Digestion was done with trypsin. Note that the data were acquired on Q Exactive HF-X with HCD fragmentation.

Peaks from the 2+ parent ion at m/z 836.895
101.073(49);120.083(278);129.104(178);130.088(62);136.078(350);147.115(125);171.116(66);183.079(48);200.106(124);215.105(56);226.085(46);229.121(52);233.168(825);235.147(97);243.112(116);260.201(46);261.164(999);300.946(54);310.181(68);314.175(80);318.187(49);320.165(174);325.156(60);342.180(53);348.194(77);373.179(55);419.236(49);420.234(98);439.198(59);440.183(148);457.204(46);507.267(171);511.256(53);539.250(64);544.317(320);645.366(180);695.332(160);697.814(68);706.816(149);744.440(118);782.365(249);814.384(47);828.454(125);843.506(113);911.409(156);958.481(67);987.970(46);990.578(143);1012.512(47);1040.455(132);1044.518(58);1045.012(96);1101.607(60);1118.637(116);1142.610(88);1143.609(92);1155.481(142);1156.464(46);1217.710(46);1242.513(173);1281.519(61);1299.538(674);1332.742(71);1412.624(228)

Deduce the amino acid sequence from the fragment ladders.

A neutral mass of 1671.775 Da follows from the precursor at m/z 836.895 with charge 2+.

The y series is read from the C-terminus and starts from water plus a proton (19.018):
y1 147.115: +128.097 = K
y2 260.201: +113.086 = L/I
y3 420.234: +160.033 = C(+57.02)
y4 507.267: +87.033 = S
y6 695.332: +188.065 = perhaps G + M, or S + T (order unknown)
y7 782.365: +87.033 = S
y8 911.409: +129.044 = E
y9 1040.455: +129.046 = E
y10 1155.481: +115.026 = D
y11 1242.513: +87.032 = S
y12 1299.538: +57.025 = G
y13 1412.624: +113.086 = L/I
Spacing between the final y ion and MH+: 260.16 = perhaps F + L/I (order unknown)

What the steps support is <260.16>LGSDEES<188.065>SC[Carbamidomethyl]LK; they leave the rest open. Leu and Ile weigh the same, so both are written L.

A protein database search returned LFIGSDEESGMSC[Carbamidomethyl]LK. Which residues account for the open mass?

LF weighs 260.152, for the gap of 260.16.
GM weighs 188.062, for the gap of 188.065.
The peptide's calculated mass is 1671.748 Da.

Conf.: almost certain
Peak annotations: 147.12 y1 | 260.20 y2 | 420.23 y3 | 507.27 y4 | 695.33 y6 | 782.37 y7 | 911.41 y8 | 1040.46 y9 | 1155.48 y10 | 1242.51 y11 | 1299.54 y12 | 1412.62 y13 | 706.82 y13(2+) | 261.16 b2 | 129.10 y1-H2O | 130.09 y1-NH3 | 1281.52 y12-H2O | 697.81 y13-H2O(2+) | 233.17 a2 | 171.12 int. IG | 318.19 int. FIG | 373.18 int. IGSD | 120.08 imm F
Another precursor seems to contribute: QNVDVQFVVTPVNSK/2 at m/z 837.46, with 243.11 b2 | 342.18 b3 | 348.19 y3 | 544.32 y5 | 645.37 y6 | 744.44 y7 | 843.51 y8 | 990.58 y9 | 1118.64 y10 | 1217.71 y11 | 1332.74 y12